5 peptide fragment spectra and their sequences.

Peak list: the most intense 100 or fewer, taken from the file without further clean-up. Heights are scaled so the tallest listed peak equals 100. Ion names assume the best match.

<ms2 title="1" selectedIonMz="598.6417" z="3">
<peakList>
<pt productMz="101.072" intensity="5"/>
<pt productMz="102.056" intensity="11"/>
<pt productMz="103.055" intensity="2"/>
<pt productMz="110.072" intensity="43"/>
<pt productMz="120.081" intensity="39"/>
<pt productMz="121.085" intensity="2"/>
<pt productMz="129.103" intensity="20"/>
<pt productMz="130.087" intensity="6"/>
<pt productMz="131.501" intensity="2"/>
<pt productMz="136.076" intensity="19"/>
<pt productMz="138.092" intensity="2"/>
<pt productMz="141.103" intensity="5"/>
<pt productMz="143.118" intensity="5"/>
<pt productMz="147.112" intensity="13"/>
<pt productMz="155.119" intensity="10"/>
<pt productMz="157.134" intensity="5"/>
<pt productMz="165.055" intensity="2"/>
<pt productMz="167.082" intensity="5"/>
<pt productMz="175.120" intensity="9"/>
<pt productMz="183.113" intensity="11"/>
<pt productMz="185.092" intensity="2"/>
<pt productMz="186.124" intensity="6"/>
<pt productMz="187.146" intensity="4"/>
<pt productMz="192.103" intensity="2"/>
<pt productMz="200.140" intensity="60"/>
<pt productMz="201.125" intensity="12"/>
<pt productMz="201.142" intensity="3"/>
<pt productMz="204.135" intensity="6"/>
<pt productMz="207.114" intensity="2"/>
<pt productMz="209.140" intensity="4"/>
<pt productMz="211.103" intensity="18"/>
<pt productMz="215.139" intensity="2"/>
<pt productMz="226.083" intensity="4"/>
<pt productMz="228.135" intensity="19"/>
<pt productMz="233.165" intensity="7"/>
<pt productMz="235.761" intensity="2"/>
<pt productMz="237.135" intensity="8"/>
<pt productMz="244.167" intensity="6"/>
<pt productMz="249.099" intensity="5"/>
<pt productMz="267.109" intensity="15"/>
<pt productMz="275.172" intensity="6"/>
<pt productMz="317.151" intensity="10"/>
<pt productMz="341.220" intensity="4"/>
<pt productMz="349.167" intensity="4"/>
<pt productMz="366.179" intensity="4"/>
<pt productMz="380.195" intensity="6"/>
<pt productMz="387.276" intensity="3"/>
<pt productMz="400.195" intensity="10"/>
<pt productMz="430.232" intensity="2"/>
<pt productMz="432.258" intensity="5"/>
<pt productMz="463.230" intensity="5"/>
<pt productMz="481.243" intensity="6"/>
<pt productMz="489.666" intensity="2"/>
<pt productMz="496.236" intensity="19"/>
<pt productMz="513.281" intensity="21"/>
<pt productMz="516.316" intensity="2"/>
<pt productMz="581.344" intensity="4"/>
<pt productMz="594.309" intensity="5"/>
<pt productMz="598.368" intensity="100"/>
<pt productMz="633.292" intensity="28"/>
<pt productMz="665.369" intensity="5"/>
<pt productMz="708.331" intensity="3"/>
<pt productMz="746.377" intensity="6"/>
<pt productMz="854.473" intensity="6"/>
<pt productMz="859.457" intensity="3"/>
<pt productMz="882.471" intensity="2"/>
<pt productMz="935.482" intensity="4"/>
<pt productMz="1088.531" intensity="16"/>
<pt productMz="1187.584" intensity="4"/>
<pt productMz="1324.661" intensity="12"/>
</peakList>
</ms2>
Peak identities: y1 = 175.120 | y2 = 349.167 | y3 = 496.236 | y4 = 633.292 | y4(2+) = 317.151 | y5 = 746.377 | y6 = 859.457 | y6(2+) = 430.232 | y8 = 1088.531 | y9 = 1187.584 | y9(2+) = 594.309 | y10 = 1324.661 | b2 = 228.135 | b3 = 341.220 | a2 = 200.140 | internal-HV-CO = 209.140 | internal-HV = 237.135 | internal-EH-H2O = 249.099 | internal-EH = 267.109 | internal-EHV = 366.179 | internal-LEH = 380.195 | E immonium = 102.056 | H immonium = 110.072 | F immonium = 120.081 | F immonium iso1 = 121.085 | a2 iso1 = 201.142
Top hit: NLLEHVNDLIHFC[+71.0371]R (high, 90%)

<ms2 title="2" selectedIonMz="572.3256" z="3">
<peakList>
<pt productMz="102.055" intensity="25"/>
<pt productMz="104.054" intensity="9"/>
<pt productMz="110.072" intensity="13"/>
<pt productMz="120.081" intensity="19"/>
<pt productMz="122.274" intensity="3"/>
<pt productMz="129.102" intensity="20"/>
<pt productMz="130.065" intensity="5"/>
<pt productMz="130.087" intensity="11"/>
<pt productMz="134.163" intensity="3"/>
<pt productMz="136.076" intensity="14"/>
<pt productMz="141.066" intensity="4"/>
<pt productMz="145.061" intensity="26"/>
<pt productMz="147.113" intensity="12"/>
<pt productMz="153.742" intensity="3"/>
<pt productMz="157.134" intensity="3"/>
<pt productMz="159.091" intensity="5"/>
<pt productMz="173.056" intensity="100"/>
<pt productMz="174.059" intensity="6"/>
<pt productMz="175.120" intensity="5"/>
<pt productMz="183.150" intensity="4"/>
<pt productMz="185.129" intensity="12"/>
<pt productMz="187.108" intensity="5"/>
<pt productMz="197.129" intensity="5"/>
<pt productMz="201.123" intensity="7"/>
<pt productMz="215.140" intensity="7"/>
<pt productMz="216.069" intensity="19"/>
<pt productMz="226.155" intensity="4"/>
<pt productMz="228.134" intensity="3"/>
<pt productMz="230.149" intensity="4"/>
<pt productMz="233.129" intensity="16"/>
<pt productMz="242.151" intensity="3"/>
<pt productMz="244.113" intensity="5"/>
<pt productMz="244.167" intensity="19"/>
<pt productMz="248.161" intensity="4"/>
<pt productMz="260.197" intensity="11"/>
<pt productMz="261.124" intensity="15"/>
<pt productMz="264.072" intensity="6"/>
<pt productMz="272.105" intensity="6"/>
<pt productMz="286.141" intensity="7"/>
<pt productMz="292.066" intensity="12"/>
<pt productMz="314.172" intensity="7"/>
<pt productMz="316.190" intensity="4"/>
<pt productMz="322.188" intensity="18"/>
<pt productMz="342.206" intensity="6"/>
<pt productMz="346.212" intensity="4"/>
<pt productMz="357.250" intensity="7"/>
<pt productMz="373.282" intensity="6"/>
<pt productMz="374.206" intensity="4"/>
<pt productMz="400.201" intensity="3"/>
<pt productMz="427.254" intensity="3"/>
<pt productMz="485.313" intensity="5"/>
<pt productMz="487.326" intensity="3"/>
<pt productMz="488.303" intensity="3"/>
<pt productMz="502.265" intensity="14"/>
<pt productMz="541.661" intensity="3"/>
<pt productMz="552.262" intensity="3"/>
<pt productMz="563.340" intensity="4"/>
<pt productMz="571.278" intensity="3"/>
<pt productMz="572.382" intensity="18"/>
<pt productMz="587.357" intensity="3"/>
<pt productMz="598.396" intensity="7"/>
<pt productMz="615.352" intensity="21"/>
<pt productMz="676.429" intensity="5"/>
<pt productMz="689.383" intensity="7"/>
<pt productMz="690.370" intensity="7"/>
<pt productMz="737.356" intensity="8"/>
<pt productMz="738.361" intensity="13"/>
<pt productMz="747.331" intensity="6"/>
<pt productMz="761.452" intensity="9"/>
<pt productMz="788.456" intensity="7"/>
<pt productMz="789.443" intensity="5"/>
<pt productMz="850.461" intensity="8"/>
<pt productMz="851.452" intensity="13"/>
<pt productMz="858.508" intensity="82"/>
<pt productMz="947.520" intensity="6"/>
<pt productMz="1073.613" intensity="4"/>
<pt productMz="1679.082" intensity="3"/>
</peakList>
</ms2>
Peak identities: y1 = 147.113 | y2 = 248.161 | y5 = 563.340 | y6 = 676.429 | y7 = 850.461 | y8 = 947.520 | b2 = 185.129 | b3 = 314.172 | b4 = 427.254 | y1-H2O = 129.102 | y1-NH3 = 130.087 | y2-H2O = 230.149 | a2 = 157.134 | E immonium = 102.055
Top hit: LAELLDIPC[+71.0371]ITTITK (high, 90%)

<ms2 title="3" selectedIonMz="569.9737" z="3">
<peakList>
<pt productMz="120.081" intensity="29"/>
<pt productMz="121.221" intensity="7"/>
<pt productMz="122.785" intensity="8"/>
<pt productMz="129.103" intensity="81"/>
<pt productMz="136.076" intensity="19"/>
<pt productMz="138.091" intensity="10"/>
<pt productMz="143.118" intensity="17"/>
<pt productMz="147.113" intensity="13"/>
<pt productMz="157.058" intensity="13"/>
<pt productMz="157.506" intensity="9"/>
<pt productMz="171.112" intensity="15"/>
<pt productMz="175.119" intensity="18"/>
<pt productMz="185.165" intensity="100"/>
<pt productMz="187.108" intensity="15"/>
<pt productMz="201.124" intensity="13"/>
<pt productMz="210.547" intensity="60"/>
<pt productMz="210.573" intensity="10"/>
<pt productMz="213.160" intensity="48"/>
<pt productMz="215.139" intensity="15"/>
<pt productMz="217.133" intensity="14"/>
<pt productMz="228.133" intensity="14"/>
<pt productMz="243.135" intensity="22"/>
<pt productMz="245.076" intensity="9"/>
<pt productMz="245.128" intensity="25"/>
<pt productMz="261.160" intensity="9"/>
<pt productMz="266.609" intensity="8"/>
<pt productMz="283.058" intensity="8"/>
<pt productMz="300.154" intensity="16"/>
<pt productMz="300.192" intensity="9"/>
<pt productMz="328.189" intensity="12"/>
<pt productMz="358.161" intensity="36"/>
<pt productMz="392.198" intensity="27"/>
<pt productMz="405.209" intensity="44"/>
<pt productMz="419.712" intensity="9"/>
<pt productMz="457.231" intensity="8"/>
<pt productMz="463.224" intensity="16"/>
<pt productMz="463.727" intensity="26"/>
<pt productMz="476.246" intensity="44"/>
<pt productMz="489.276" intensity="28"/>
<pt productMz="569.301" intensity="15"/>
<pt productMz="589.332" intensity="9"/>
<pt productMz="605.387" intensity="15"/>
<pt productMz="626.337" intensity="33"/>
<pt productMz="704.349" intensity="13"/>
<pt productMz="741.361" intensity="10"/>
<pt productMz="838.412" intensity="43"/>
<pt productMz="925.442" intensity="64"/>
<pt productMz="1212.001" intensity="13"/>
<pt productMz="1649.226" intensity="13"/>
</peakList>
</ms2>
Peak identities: y1 = 147.113 | y2 = 261.160 | y4 = 405.209 | y5 = 476.246 | y6 = 589.332 | y7 = 704.349 | y14(3+) = 457.231 | y1-H2O = 129.103 | F immonium = 120.081
Top hit: KIPFFVGGSADLAGSNK (high, 90%)
Calculated monoisotopic mass: 1706.8992 Da | Matched intensity: 22%

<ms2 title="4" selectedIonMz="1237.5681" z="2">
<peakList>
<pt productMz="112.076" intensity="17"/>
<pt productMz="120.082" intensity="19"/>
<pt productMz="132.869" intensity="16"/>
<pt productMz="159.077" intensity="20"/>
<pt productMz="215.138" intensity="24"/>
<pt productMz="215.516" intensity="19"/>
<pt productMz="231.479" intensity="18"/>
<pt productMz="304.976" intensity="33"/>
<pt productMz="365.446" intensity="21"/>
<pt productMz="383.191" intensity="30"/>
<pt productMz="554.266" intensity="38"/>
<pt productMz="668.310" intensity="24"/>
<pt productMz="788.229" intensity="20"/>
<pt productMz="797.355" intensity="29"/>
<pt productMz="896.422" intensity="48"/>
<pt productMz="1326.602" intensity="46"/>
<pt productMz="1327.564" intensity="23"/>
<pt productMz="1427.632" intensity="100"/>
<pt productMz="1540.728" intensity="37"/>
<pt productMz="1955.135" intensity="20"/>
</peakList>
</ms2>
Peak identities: y4 = 554.266 | y5 = 668.310 | y6 = 797.355 | y7 = 896.422 | y11 = 1326.602 | y12 = 1427.632 | y13 = 1540.728 | b4-H2O = 383.191 | a2 = 215.138 | internal-TG = 159.077 | F immonium = 120.082
Top hit: ELTGAGFEELTTAEEVENFMEK (high, 90%)
Calculated monoisotopic mass: 2473.1207 Da | Matched intensity: 69%

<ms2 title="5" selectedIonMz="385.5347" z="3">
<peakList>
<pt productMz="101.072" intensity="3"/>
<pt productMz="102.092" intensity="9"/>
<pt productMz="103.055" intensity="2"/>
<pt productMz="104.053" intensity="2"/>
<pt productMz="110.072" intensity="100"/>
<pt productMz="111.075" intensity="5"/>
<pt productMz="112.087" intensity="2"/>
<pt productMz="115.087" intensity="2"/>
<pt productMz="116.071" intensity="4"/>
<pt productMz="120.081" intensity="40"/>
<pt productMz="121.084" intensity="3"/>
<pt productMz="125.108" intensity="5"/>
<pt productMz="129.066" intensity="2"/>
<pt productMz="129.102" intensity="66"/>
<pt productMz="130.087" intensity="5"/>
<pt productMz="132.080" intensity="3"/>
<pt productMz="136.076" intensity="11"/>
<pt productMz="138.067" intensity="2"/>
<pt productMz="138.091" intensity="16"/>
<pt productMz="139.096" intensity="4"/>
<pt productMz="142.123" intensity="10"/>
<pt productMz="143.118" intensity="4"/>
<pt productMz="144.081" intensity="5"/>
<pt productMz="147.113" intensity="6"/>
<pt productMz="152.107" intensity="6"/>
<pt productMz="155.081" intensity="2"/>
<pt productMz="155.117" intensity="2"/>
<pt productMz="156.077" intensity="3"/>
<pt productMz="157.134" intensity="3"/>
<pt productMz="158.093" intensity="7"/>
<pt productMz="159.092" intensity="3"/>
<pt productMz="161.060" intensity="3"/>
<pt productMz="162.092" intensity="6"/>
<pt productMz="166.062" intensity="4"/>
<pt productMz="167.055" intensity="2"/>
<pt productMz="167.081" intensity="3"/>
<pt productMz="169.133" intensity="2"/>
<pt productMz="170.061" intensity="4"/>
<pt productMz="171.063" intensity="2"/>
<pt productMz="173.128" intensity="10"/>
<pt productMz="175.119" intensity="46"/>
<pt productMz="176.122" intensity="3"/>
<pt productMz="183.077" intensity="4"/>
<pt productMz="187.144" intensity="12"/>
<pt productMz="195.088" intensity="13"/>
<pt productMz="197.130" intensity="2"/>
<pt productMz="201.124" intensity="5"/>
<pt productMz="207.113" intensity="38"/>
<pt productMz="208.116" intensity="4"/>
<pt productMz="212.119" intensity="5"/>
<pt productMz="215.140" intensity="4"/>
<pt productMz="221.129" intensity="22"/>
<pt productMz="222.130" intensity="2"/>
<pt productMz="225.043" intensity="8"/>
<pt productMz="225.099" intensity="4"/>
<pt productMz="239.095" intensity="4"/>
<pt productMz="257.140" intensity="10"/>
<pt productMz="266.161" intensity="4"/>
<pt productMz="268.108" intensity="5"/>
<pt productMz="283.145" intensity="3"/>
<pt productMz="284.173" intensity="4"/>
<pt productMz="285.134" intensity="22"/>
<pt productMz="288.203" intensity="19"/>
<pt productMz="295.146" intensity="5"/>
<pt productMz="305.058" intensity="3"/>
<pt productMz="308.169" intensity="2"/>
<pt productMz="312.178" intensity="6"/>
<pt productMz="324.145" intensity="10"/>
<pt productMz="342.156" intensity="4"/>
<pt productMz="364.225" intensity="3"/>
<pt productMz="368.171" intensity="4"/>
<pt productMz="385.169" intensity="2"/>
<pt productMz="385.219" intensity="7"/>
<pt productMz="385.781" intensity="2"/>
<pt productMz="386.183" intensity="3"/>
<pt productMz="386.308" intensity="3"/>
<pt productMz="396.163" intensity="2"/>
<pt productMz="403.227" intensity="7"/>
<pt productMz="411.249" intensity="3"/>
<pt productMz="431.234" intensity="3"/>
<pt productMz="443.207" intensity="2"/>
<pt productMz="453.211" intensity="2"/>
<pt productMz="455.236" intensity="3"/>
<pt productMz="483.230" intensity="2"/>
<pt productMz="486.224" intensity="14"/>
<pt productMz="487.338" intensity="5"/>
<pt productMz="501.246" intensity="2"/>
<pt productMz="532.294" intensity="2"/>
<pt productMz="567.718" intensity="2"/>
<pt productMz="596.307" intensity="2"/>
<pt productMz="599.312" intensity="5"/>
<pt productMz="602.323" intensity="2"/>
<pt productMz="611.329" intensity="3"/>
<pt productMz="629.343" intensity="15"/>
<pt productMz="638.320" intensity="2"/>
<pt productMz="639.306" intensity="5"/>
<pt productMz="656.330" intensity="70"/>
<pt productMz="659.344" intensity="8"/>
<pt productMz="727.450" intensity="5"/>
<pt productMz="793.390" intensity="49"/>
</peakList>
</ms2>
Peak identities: y1 = 175.119 | y2 = 312.178 | y3 = 486.224 | y4 = 599.312 | y5 = 656.330 | y6 = 793.390 | b2 = 215.140 | y1-NH3 = 158.093 | y5-NH3 = 639.306 | b2-H2O = 197.130 | a2 = 187.144 | internal-HG = 195.088 | internal-FH-CO = 257.140 | internal-FH = 285.134 | internal-HGI = 308.169 | internal-FHG = 342.156 | internal-TFH-H2O = 368.171 | internal-TFH = 386.183 | internal-TFHG = 443.207 | H immonium = 110.072 | R-NH3 immonium = 112.087 | F immonium = 120.081 | H immonium iso1 = 111.075 | F immonium iso1 = 121.084 | y1 iso1 = 176.122
Top hit: LTFHGIC[+71.0371]HR (high, 90%)

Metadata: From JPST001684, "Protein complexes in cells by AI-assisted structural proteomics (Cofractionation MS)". Sample: Bacillus subtilis subsp. subtilis str. 168. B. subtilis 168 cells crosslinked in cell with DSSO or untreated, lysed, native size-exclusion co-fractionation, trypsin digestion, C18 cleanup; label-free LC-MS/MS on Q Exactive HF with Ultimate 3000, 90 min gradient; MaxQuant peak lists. Digestion enzyme: trypsin.